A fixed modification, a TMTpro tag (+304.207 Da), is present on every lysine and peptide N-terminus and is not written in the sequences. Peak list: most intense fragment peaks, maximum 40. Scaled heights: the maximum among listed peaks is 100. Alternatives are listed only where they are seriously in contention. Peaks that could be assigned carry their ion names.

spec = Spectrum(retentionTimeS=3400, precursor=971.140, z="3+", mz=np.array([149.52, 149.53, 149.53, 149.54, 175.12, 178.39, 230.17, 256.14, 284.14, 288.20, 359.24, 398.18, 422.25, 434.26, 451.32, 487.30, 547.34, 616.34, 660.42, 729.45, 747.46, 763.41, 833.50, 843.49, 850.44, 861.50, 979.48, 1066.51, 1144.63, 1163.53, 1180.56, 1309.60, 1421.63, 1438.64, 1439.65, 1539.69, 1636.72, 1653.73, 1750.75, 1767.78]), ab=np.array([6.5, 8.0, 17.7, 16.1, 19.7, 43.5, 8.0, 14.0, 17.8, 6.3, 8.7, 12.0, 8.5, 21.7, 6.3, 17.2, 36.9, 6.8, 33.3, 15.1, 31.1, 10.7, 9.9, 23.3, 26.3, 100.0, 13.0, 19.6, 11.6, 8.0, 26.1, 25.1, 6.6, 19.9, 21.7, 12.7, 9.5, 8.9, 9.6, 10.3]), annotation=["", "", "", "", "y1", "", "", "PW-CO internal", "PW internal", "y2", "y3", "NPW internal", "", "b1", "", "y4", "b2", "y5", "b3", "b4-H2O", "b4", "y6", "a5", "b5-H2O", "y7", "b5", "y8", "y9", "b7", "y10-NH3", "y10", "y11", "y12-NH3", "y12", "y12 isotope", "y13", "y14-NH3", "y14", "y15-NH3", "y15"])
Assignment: EILSNPWNNTEENSESFEQALR
Confidence in the match: very high, 99%
Alternative assignments: nothing close
PTMs: only the fixed ones | Molecular formula: C119[13C]7H192N32[15N]2O45 | Cleavages seen: 20 of 21 | Source protein: COMPASS component SHG1 (SHG1, P38337) | Location: 27-48 | Species: Saccharomyces cerevisiae | Order not shown by the fragments: P6-W7

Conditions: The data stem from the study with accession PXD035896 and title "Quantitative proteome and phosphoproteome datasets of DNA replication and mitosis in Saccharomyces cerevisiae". Sample from Saccharomyces cerevisiae. Conditions of this sample: strain: W303; material: cells; genotype: wild type; medium: YEPD (yeast extract, peptone, glucose); method: TMT isobaric labelling. Proteolytic enzyme: trypsin. MS/MS fragmentation: HCD.